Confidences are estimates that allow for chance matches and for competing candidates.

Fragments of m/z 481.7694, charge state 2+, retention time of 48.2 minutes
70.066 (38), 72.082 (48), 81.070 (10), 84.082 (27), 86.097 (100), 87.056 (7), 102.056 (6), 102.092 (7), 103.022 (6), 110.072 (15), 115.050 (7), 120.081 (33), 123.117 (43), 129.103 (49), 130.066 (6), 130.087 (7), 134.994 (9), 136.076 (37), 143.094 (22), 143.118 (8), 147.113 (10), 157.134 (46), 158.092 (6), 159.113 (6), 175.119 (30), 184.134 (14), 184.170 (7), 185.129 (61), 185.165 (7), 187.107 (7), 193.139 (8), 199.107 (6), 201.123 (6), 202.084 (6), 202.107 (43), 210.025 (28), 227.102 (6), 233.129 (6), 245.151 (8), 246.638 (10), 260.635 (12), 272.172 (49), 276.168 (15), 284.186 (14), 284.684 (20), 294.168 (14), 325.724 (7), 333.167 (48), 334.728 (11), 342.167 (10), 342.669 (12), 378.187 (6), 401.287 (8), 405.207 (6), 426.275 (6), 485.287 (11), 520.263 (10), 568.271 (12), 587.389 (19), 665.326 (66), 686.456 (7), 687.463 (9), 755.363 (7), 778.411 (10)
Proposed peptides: {"ALLPYETR": "99%"}
Modified residues: none
Monoisotopic mass: 961.5233 Da
Mass error: +1.0 ppm
Matched intensity: 40%
Bond coverage: 6 of 7
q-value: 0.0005
Source protein: Type-4 uracil-DNA glycosylase (Esi_0177_0041, D7FN93)
Protein positions: 263-270
Precursor neutral mass: 961.524 Da
Stretches of unproven order: A1-L2
Annotation: 70.066 immonium P; 86.097 immonium L/I; 102.056 immonium E; 136.076 immonium Y; 157.134 a2; 158.092 y1-NH3; 175.119 y1; 185.129 b2; 276.168 y2; 333.167 y5 2+; 405.207 y3; 568.271 y4; 665.326 y5; 778.411 y6
Probably co-isolated: RHPEYAVSVLLR (3+), giving 294.168 b2; 401.287 y3; 520.263 b4; 587.389 y5; 686.456 y6

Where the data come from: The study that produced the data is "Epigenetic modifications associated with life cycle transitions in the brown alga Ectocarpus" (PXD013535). Sample organism: Ectocarpus siliculosus. Experimental condition: strain: Ec32; material: histones from isolated nuclei; extract: acid-extracted histones, SDS-PAGE gel band, protease digest. For digestion, trypsin was used. Instrument used: Q Exactive HF-X. Fragmentation used: HCD.